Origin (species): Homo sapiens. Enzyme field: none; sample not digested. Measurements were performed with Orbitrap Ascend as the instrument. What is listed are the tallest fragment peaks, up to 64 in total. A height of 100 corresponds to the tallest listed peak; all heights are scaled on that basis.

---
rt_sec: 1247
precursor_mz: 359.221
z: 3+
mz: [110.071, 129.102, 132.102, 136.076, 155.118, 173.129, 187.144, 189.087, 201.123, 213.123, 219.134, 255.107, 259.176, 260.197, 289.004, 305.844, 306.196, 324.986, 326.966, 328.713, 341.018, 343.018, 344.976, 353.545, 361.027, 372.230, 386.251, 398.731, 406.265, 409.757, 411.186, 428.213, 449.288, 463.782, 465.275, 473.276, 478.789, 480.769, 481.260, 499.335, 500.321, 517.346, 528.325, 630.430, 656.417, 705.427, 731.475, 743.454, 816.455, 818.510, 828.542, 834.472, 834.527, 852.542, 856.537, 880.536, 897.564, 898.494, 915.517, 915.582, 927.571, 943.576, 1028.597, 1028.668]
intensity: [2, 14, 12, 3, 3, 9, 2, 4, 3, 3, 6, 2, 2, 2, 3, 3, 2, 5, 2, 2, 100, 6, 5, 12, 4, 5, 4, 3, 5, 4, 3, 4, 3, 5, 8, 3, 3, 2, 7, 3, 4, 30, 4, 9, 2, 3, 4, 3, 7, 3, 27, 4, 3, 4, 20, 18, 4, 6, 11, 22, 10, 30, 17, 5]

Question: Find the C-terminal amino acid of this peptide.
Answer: Leucine or isoleucine, written L/I.

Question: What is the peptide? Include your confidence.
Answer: KESTITRKL (99%)

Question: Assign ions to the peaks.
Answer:
132.102,y1
259.176,y4 2+
260.197,y2
353.545,parent-NH3 3+
386.251,int TRK
409.757,y7 2+
428.213,b4-H2O
465.275,y8-H2O 2+
499.335,y4-H2O
500.321,y4-NH3
517.346,y4
630.430,y5
731.475,y6
816.455,b7
818.510,y7

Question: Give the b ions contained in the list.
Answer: b7.

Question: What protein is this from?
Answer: Fatty acid-binding protein 5 (FABP5, Q01469), residues 103 to 111; it is shared, with other genes numbering 1.

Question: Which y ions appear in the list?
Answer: y1, y2, y4, y5, y6 and y7.

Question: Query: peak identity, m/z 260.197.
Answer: m/z 260.197 is y2: the last 2 residues (KL), charge 1+.